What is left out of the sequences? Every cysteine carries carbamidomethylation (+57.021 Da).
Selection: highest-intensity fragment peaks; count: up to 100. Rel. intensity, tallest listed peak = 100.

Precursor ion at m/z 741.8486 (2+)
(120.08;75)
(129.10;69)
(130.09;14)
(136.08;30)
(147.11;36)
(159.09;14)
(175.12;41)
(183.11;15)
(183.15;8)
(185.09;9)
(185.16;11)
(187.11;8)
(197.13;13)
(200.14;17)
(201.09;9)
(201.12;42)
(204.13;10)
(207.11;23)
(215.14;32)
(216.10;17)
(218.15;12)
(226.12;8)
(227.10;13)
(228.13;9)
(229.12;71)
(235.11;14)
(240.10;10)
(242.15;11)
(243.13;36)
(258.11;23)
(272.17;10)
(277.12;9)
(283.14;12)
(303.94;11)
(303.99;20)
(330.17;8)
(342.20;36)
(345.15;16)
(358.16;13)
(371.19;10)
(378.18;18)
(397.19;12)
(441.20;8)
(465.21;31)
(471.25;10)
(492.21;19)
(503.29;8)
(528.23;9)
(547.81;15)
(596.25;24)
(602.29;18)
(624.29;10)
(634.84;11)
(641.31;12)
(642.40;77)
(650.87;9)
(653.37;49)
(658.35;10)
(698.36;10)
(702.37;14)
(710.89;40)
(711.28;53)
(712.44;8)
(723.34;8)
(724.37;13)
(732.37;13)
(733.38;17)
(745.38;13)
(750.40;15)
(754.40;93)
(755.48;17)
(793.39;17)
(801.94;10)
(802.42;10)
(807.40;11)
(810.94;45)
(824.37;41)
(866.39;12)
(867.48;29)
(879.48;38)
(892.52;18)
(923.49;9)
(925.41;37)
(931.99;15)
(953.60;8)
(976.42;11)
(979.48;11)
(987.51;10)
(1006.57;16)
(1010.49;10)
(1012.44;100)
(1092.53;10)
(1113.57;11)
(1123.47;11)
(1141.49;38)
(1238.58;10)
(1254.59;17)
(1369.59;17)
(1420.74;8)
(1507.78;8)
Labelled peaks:
ion	m/z
y1-H2O	129.10
y1-NH3	130.09
y1	147.11
y2-H2O	200.14
a2	201.12
y2	218.15
b2	229.12
internal LES	330.17
b3	342.20
internal DLE	358.16
y3	378.18
y4	465.21
b4	471.25
y5	596.25
b6-H2O	641.31
y6	711.28
b7-H2O	754.40
y7	824.37
y8	925.41
y9	1012.44
y10-H2O	1123.47
y10	1141.49
y12	1369.59
Top candidate: IDLESTIDMSCAK
Posterior probability: 99%
Elemental formula: C60H103N15O24S2
Calculated monoisotopic mass: 1481.6742 Da
Bond coverage: 12 of 12
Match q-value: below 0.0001
Source protein: Prolyl 3-hydroxylase OGFOD1 (OGFOD1, Q8N543)
Species: Homo sapiens
Neutral mass: 1481.683 Da
Order not fixed by the main ion series: none

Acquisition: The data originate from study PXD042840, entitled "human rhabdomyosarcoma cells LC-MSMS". Sample: Homo sapiens. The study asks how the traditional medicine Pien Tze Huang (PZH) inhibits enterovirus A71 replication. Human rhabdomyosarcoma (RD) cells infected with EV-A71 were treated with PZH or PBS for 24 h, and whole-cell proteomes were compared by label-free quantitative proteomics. Recorded for this sample: strain: RD cell line; EV-A71 strain H; material: cells; medium: DMEM with 2% FBS; treatment: EV-A71 infection + vehicle (PBS); dose: MOI 0.01; time: 24 h. Proteolysis was carried out with trypsin. Spectra were acquired by HCD fragmentation; the instrument was Q Exactive HF.